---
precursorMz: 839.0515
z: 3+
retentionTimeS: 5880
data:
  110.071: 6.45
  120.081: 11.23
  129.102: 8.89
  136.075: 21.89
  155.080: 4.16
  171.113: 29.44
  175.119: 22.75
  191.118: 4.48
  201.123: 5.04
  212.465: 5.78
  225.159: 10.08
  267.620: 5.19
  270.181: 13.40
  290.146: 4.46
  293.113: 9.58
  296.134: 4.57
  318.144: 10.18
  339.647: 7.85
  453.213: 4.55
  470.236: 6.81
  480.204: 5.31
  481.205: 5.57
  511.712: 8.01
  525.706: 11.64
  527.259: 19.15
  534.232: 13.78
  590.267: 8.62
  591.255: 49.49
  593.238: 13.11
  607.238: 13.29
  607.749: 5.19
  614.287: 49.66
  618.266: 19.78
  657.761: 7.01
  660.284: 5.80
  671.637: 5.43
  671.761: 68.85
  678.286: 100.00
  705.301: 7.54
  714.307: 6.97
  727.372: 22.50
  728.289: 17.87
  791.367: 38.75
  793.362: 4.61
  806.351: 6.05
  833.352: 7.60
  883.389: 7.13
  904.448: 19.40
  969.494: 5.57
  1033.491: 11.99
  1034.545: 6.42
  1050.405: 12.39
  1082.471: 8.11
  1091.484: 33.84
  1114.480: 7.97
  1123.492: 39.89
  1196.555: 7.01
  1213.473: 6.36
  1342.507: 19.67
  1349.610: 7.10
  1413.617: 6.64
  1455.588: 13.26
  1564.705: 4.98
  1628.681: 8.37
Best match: LGVPGYYHSQGC[+57.0215]YELISGPM[+15.9949]DR
Match confidence: 99%
Modified residues: carbamidomethylation on C12 and oxidation on M20; Calculated monoisotopic mass: 2514.1308 Da; Precursor error: +0.8 ppm; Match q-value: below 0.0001; Protein: Uroplakin-1b (Upk1b, Q9Z2C6); Precursor neutral mass: 2514.133 Da; Order not shown by the fragments: L1-G2, P4-Y7, S9-Q10, G11-C12, P19-M20
Ion assignments:
110.071 imm(H)
136.075 imm(Y)
155.080 int(PG)
171.113 b2
175.119 y1
201.123 int(IS)
267.620 y4^2+
270.181 b3
290.146 y2
293.113 int(YE)
296.134 y5^2+
318.144 int(PGY)
339.647 y6^2+
470.236 y4-CH4SO
481.205 int(PGYY)
527.259 y5-CH4SO
534.232 y4
590.267 y10-NH3^2+
591.255 y5
614.287 y6-CH4SO
618.266 int(PGYYH)
660.284 b12^2+
678.286 y6
705.301 int(PGYYHS)
727.372 y7-CH4SO
791.367 y7
806.351 b14^2+
883.389 y15^2+
904.448 y8
969.494 y9-CH4SO
1033.491 y9
1091.484 y19-CH4SO^2+
1114.480 y19-H2O^2+
1123.492 y19^2+
1196.555 y10
1349.610 y12-CH4SO
1413.617 y12
1564.705 y14-CH4SO
1628.681 y14

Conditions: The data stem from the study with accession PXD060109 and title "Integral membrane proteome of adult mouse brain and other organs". In terms of species, the sample is from Mus musculus. Sample details: genotype: wild type; material: bladder; extract: integral membrane fraction (carbonate-extracted); time: adult. Digest: trypsin.